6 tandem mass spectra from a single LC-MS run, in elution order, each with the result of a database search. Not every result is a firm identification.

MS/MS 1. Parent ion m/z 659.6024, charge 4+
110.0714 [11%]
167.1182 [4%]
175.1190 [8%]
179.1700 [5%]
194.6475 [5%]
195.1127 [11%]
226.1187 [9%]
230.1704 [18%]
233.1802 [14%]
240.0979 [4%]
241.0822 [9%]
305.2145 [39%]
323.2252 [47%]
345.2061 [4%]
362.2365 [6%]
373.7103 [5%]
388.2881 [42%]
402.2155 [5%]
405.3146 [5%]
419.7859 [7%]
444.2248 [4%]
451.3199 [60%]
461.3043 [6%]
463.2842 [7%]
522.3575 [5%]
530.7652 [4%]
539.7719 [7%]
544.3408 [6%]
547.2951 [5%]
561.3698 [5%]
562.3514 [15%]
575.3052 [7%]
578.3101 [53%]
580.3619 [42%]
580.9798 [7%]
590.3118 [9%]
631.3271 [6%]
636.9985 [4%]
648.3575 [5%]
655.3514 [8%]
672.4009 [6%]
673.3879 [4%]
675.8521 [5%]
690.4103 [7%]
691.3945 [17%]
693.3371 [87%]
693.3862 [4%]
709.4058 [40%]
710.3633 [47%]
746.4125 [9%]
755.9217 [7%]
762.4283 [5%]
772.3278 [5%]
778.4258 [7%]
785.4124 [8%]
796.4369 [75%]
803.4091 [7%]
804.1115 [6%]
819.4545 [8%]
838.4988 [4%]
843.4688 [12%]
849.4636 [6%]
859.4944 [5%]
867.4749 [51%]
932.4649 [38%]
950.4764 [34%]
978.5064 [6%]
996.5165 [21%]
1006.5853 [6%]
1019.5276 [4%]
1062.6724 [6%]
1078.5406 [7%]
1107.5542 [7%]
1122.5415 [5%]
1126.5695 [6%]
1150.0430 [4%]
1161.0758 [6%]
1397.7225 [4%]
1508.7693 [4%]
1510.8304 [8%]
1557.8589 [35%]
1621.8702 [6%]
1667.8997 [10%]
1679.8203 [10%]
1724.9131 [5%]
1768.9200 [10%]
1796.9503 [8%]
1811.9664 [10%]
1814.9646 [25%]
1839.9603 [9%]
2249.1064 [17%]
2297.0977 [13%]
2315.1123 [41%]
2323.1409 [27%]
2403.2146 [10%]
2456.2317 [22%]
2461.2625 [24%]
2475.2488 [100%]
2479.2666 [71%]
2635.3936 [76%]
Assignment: GTDDK(tmtpro)EQK(tmtpro)EEASEEK(tmtpro)
Reliability: high
Chemical formula: C92[13C]21H186N22[15N]6O42 | Precursor error: -0.0 ppm | Explained intensity: 45%
Interpreted peaks: cleaved tag = 305.2145, b5-H2O++ = 402.2155, y1 = 451.3199, b7-H2O++ = 530.7652, b7++ = 539.7719, b9+++ = 547.2951, y2-H2O = 562.3514, y2 = 580.3619, b10+++ = 590.3118, precursor-NH3++++ = 655.3514, int K(tmtpro)EQ-H2O = 672.4009, int K(tmtpro)EQ = 690.4103, y3-H2O = 691.3945, y3 = 709.4058, b8++ = 755.9217, int K(tmtpro)EEA = 762.4283, y4-H2O = 778.4258, y4 = 796.4369, int EQK(tmtpro)E = 819.4545, y9++ = 843.4688, y5-H2O = 849.4636, y5 = 867.4749, b6-H2O = 932.4649, b6 = 950.4764, y6-H2O = 978.5064, y6 = 996.5165, b7 = 1078.5406, y7-H2O = 1107.5542, b8 = 1510.8304, y8 = 1557.8589, b9-H2O = 1621.8702, y9-H2O = 1667.8997, b10 = 1768.9200, y10-H2O = 1796.9503, a11 = 1811.9664, y10 = 1814.9646, b11 = 1839.9603, precursor = 2635.3936

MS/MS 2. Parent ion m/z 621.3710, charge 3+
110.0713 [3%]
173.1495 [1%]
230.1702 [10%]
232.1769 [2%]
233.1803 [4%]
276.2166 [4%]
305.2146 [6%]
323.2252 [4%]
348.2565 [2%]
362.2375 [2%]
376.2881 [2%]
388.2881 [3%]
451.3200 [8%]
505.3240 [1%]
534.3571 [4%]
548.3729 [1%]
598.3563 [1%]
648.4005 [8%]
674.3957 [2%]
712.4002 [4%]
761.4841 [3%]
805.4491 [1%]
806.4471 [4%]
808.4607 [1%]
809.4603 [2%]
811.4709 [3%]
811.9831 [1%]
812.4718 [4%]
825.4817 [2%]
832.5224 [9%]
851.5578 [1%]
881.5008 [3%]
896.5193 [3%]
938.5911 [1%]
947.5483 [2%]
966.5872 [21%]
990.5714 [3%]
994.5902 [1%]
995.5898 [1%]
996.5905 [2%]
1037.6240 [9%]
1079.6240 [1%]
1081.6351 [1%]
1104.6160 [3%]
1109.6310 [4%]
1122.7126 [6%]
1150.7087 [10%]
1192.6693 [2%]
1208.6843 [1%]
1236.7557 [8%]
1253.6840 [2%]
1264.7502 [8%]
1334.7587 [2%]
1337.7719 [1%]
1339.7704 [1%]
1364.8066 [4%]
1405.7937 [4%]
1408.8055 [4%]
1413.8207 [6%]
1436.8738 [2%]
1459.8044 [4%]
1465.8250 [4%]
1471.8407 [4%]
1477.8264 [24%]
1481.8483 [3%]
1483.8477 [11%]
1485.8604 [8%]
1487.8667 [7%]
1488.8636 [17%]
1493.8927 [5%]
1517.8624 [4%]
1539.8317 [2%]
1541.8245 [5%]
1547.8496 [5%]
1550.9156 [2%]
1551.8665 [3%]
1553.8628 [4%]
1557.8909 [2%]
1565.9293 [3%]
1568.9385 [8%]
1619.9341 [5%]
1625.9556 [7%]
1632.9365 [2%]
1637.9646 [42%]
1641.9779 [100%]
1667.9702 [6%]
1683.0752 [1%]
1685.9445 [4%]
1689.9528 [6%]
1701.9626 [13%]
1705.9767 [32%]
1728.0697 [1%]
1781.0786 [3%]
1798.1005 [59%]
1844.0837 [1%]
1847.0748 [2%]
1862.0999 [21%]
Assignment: (tmtpro)-GGK(tmtpro)N(deam)AINM(ox)K(tmtpro)
Reliability: fairly high
Chemical formula: C62[13C]21H143N15[15N]6O23S | Precursor error: -0.1 ppm | Explained intensity: 23% | Protein: Synaptotagmin-1 (Syt1, P21707) | Species: Rattus norvegicus
Interpreted peaks: cleaved tag = 305.2146, b1 = 362.2375, y1 = 451.3200, y2-CH4SO = 534.3571, y2 = 598.3563, y3-CH4SO = 648.4005, y3 = 712.4002, y4-CH4SO = 761.4841, y4-NH3 = 808.4607, y4 = 825.4817, y5-CH4SO = 832.5224, b3 = 851.5578, y5 = 896.5193, a4 = 938.5911, y6-CH4SO = 947.5483, b4 = 966.5872, b5 = 1037.6240, a6 = 1122.7126, b6 = 1150.7087, a7 = 1236.7557, b7 = 1264.7502, y8-CH4SO = 1436.8738, y8-NH3 = 1483.8477, precursor = 1862.0999

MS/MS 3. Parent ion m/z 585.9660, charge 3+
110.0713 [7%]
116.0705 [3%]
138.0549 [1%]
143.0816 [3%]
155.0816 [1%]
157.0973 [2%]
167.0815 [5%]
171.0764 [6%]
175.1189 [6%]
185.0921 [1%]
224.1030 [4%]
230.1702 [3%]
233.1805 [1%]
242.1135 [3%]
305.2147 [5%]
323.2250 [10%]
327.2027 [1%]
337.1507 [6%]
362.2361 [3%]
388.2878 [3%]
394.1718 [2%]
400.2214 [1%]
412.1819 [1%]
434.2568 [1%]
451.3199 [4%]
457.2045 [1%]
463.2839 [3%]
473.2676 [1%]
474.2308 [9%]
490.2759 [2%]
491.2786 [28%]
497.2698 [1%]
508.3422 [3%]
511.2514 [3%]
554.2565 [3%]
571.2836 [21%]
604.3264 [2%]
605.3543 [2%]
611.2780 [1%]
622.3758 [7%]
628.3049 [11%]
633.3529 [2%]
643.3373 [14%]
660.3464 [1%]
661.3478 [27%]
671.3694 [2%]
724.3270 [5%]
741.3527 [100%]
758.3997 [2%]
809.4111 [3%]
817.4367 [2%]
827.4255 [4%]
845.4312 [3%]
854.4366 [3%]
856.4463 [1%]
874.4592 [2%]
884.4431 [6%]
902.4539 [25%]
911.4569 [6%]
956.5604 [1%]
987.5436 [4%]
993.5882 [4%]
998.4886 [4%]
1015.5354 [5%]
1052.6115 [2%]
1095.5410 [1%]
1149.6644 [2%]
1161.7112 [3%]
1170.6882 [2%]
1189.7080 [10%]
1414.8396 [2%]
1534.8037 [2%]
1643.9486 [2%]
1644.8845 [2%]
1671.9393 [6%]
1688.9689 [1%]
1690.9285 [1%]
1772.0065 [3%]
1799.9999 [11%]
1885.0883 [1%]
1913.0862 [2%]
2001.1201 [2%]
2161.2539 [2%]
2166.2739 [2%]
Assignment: (tmtpro)-GEP(ox)GPSGLP(ox)GPP(ox)GER
Reliability: medium
Interpreted peaks: int P(ox)G-CO = 143.0816, int GP = 155.0816, int PS-CO = 157.0973, int PS-H2O = 167.0815, int P(ox)G = 171.0764, y1 = 175.1189, int PS = 185.0921, int GPS-H2O = 224.1030, int GPS = 242.1135, cleaved tag = 305.2147, b1 = 362.2361, int P(ox)GPSG = 412.1819, y4-NH3 = 457.2045, a2 = 463.2839, b2-H2O = 473.2676, y4 = 474.2308, b2 = 491.2786, y5-NH3 = 554.2565, y5 = 571.2836, b3 = 604.3264, y6-NH3 = 611.2780, y6 = 628.3049, a4 = 633.3529, b4-H2O = 643.3373, b4 = 661.3478, y7-NH3 = 724.3270, y7 = 741.3527, b5 = 758.3997, a6 = 817.4367, b6-H2O = 827.4255, b6 = 845.4312, y8 = 854.4366, a7 = 874.4592, b7-H2O = 884.4431, b7 = 902.4539, y9 = 911.4569, a8 = 987.5436, y10 = 998.4886, b8 = 1015.5354, y11 = 1095.5410

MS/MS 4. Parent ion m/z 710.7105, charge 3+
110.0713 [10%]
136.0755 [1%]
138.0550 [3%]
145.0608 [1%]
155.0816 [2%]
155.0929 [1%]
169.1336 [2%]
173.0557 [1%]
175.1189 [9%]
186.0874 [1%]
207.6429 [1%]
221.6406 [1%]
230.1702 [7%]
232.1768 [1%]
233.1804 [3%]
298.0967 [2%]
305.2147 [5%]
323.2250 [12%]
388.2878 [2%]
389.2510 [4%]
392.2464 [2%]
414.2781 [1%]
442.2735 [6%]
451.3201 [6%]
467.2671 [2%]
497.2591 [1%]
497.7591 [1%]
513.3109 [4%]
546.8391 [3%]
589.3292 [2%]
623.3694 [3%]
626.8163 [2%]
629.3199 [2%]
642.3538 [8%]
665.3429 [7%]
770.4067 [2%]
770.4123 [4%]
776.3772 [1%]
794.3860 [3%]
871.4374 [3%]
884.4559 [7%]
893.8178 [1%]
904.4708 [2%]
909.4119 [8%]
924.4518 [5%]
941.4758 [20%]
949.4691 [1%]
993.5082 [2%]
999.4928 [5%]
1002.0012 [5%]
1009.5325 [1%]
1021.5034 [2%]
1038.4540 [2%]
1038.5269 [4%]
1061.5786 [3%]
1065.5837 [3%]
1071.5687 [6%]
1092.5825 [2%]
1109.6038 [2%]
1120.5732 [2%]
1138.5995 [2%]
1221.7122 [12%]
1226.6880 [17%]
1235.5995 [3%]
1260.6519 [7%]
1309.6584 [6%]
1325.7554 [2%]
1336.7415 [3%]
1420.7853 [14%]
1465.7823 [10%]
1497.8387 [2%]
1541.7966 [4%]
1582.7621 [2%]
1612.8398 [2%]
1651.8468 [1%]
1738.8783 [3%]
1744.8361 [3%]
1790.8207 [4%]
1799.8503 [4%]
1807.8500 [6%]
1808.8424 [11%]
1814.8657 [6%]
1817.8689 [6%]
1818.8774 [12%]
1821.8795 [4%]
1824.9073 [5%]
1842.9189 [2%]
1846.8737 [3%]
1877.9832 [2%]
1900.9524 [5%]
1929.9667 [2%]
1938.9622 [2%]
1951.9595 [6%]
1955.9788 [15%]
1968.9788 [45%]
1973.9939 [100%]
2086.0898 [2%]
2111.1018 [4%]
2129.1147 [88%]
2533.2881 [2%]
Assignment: (tmtpro)-SSAN(deam)EDEAK(tmtpro)AETIR
Reliability: high
Chemical formula: C76[13C]14H150N20[15N]4O34 | Precursor error: -0.0 ppm | Explained intensity: 14% | Protein: Synapsin-2 (Syn2, Q63537) | Species: Rattus norvegicus
Interpreted peaks: y1 = 175.1189, cleaved tag = 305.2147, y3 = 389.2510, b1 = 392.2464, y7++ = 546.8391, y5 = 589.3292, b4 = 665.3429, b5-H2O = 776.3772, b5 = 794.3860, b11++ = 871.4374, b6 = 909.4119, b7 = 1038.4540, y8 = 1221.7122, y9 = 1336.7415, y10 = 1465.7823, b9 = 1541.7966, b10 = 1612.8398, y12 = 1651.8468, y13 = 1738.8783, b12-H2O = 1824.9073, b12 = 1842.9189

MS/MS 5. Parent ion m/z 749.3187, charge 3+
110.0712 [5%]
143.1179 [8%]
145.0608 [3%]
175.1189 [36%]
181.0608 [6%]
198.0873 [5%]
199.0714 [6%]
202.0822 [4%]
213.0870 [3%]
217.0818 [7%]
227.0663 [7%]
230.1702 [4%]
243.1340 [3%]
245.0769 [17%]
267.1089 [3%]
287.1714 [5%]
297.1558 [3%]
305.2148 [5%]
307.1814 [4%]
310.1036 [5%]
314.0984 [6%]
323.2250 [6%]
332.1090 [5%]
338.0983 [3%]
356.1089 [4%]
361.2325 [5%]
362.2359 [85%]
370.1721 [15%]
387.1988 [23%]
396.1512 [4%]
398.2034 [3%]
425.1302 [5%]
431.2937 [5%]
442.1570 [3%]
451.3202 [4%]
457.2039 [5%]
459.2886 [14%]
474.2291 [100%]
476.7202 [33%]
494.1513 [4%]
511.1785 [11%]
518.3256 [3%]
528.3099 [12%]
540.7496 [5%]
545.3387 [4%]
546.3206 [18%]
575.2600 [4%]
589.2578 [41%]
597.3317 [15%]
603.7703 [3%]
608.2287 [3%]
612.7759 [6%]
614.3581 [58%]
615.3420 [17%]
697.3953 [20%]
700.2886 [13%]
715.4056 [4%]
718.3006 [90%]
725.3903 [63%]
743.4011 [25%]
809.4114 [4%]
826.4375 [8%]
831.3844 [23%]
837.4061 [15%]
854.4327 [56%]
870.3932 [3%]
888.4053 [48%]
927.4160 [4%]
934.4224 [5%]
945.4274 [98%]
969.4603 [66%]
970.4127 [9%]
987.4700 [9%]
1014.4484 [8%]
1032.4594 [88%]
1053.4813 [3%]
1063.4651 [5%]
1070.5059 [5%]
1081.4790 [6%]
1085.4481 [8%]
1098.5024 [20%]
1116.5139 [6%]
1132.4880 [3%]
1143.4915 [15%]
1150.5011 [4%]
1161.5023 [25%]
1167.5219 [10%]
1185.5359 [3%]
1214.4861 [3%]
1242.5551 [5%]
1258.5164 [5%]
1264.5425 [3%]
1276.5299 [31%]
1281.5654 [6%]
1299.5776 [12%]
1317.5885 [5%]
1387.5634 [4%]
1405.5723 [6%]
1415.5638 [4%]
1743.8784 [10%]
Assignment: (tmtpro)-GPSS(ph)QEDESGGIEDSPDR
Reliability: fairly high
Chemical formula: C80[13C]7H138N23[15N]2O42P | Precursor error: -0.1 ppm | Explained intensity: 63% | Protein: Band 4.1-like protein 1 (Epb41l1, Q9WTP0) | Species: Rattus norvegicus
Interpreted peaks: int SG = 145.0608, y1 = 175.1189, int ES-H2O = 199.0714, int SGG = 202.0822, int PD = 213.0870, int ES = 217.0818, int ED-H2O = 227.0663, int IE = 243.1340, int ED = 245.0769, cleaved tag = 305.2148, int DES-H2O = 314.0984, int DES = 332.1090, b1 = 362.2359, y3-NH3 = 370.1721, y3 = 387.1988, a2 = 431.2937, y4-NH3 = 457.2039, b2 = 459.2886, y4 = 474.2291, a3 = 518.3256, b3-H2O = 528.3099, b3 = 546.3206, y5 = 589.2578, b4-H3PO4 = 615.3420, y6-H2O = 700.2886, y6 = 718.3006, b5-H3PO4 = 743.4011, y7 = 831.3844, y8-H2O = 870.3932, y8 = 888.4053, y9-H2O = 927.4160, y9 = 945.4274, b6 = 970.4127, b7-H3PO4 = 987.4700, y10-H2O = 1014.4484, y10 = 1032.4594, b7 = 1085.4481, b8-H3PO4 = 1116.5139, y11-H2O = 1143.4915, y11 = 1161.5023, b8 = 1214.4861, y12-H2O = 1258.5164, y12 = 1276.5299, b11-H3PO4 = 1317.5885, y13-H2O = 1387.5634, y13 = 1405.5723, b11 = 1415.5638

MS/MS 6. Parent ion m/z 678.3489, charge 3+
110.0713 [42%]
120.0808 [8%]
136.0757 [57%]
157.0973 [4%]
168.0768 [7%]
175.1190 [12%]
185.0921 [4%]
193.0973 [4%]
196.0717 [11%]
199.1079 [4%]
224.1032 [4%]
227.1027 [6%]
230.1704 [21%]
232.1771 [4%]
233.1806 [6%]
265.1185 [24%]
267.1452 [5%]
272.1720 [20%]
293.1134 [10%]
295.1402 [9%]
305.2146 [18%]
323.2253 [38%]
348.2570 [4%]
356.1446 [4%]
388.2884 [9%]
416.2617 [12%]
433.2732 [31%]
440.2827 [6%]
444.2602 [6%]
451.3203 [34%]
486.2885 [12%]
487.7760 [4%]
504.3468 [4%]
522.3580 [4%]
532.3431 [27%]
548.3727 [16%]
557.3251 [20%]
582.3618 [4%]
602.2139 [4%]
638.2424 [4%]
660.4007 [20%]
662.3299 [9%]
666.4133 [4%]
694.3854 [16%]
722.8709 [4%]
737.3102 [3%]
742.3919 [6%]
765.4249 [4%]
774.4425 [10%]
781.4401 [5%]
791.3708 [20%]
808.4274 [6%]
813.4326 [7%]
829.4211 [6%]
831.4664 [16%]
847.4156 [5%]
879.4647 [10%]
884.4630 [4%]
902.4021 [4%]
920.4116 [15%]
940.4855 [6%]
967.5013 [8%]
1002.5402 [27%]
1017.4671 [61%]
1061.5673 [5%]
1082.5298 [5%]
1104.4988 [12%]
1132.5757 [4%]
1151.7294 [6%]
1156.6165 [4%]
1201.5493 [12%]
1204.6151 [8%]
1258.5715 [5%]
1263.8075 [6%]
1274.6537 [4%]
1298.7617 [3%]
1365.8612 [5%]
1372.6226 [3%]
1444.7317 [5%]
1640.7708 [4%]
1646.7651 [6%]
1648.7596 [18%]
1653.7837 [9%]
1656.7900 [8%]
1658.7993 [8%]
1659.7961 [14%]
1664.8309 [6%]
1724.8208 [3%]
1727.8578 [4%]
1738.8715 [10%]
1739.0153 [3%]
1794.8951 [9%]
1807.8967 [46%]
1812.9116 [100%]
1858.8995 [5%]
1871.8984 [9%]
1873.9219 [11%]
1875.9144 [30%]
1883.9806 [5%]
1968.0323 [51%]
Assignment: (tmtpro)-QVQNGPSPEEMDIQR via the M+1 peak
Reliability: fairly high
Chemical formula: C78[13C]7H139N23[15N]2O30S | Explained intensity: 24%
Interpreted peaks: y1 = 175.1190, cleaved tag = 305.2146, int PEE = 356.1446, y3 = 416.2617, b1 = 433.2732, a2 = 504.3468, b2 = 532.3431, int PEEMD = 602.2139, b3 = 660.4007, y5 = 662.3299, b4 = 774.4425, y6 = 791.3708, b5 = 831.4664, y7-H2O = 902.4021, y7 = 920.4116, y8 = 1017.4671, y9 = 1104.4988, y10 = 1201.5493, y11 = 1258.5715, y12 = 1372.6226

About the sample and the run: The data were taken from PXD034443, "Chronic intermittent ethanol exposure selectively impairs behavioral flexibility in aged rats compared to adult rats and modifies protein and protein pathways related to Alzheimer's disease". The sample comes from Rattus norvegicus. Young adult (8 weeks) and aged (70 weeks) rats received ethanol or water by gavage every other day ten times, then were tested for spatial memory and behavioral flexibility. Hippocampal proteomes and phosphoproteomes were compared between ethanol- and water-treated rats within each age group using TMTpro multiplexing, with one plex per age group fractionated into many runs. Peptides were produced with trypsin as the protease. The instrument in this experiment was Q Exactive HF.